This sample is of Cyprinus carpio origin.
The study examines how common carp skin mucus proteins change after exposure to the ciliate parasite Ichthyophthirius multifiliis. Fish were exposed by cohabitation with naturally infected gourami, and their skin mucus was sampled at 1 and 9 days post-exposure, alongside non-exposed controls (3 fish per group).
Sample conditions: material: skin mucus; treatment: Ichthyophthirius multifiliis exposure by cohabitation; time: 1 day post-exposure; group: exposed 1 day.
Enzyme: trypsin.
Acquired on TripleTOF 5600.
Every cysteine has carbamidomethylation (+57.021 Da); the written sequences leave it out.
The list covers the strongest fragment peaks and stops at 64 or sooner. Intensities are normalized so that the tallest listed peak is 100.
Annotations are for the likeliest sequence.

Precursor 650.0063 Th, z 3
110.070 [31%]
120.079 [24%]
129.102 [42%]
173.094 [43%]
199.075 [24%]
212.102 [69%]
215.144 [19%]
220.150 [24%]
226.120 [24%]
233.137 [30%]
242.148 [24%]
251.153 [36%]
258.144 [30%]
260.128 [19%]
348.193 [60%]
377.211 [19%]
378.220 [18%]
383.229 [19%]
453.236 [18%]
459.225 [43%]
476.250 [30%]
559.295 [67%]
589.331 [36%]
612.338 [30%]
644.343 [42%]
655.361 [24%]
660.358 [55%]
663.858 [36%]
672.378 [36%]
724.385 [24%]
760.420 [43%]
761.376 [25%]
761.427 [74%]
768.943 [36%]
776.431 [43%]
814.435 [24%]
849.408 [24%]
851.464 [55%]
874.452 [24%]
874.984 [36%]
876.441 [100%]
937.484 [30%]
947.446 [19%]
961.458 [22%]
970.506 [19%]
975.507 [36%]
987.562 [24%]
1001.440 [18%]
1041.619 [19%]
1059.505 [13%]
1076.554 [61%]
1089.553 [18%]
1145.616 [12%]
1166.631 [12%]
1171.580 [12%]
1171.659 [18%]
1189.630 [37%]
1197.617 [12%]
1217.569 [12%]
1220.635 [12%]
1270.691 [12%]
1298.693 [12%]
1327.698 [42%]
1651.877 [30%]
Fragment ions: {"348.193": "y3+", "476.250": "y4+", "589.331": "y5+", "660.358": "y6+", "761.427": "y7+", "876.441": "y8+", "975.507": "y9+", "1076.554": "y10+", "1189.630": "y11+", "663.858": "y12++", "129.102": "y1-H2O+", "459.225": "y4-NH3+", "760.420": "y14-NH3++", "173.094": "a2+", "644.343": "precursor-NH3+++", "559.295": "int PNPIH", "672.378": "int PNPIHL", "110.070": "H immonium"}
Best candidate: EAPNPIHLTVDTALQSNK
P(correct): 0.99
Monoisotopic mass: 1947.0062 Da
Precursor error: -4.7 ppm
Intensity explained: 44%
Backbone bonds with an ion: 10 of 17
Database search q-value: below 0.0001
Measured neutral mass: 1946.997 Da